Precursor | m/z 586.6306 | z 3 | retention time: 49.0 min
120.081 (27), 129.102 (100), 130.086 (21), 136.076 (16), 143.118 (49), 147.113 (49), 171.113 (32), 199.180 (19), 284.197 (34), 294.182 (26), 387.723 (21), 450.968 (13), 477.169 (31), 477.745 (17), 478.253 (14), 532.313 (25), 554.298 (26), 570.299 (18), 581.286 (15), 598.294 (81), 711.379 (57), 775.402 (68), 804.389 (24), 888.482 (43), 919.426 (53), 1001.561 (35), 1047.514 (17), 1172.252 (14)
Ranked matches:
1. QRPSEIKDYSPYFK [0.85]
PTMs: none
Calculated mass: 1756.8784 Da
Precursor error: -4.8 ppm
Explained intensity: 55%
Neutral mass: 1756.870 Da
Residues whose order the peaks leave open: Q1-E5, Y9-S10, P11-Y12
Ion assignments:
120.081,imm. F
129.102,y1-H2O
130.086,y1-NH3
136.076,imm. Y
147.113,y1
294.182,y2
554.298,y4
570.299,a5
598.294,b5
711.379,b6
804.389,y6
919.426,y7
1047.514,y8

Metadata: Sample from Homo sapiens. Sample details: material: breast cancer cells. Proteolysis was carried out with trypsin. Instrument used: Q Exactive HF. Fragmentation used: HCD.